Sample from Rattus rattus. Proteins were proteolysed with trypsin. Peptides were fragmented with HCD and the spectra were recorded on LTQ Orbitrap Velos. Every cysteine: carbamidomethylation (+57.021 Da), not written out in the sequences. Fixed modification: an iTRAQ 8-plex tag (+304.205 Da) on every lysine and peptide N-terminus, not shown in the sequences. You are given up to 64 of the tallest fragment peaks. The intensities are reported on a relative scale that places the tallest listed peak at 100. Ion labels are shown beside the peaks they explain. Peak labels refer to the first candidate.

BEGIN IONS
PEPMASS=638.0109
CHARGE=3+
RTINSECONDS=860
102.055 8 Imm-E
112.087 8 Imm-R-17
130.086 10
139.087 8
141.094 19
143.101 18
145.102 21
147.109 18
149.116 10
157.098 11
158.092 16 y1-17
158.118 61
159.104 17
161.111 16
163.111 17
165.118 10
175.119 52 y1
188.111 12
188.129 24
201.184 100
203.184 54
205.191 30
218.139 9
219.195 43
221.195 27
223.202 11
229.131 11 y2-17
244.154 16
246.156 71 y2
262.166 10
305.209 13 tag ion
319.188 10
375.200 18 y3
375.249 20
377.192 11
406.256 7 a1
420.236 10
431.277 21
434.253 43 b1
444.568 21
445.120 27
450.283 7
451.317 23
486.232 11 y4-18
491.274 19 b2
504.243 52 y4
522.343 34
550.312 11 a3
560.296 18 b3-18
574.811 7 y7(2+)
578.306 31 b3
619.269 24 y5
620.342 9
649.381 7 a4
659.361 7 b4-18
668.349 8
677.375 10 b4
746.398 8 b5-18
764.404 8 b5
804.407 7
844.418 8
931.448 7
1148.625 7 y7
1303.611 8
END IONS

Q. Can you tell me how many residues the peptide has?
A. 12 amino acid residues.

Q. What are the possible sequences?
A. EGSVSPKDEEAR
Match confidence: 99%

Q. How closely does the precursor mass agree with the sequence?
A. The mass error is -2.6 ppm, as the calculated m/z is 638.0126.